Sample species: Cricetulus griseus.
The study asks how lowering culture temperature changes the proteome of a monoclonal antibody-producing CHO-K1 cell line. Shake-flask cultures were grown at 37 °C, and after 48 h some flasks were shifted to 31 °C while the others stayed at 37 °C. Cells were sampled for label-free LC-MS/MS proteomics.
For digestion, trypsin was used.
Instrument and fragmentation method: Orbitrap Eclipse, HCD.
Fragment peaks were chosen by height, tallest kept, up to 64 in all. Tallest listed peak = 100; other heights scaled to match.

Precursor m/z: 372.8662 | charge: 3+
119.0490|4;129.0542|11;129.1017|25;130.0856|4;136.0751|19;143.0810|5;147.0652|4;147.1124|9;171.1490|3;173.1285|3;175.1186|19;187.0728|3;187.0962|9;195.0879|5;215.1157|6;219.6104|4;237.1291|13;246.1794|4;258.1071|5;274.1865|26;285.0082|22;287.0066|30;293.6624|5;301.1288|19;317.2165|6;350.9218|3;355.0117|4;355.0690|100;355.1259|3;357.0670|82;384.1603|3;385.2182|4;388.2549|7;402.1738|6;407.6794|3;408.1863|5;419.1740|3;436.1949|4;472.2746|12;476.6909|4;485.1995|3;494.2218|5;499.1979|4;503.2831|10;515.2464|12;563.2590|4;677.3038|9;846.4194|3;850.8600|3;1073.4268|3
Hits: {"AAKEDVDAAVK": "probable, 90%"}
Elemental formula: C47H81N13O18
Precursor error: -4.9 ppm
Residues the ladder does not order: E4-D5
Marked peaks: 129.1017 -> y1-H2O, 515.2464 -> b5, 503.2831 -> y5, 147.1124 -> y1, 388.2549 -> y4, 317.2165 -> y3, 143.0810 -> b2, 130.0856 -> y1-NH3, 246.1794 -> y2, 846.4194 -> y8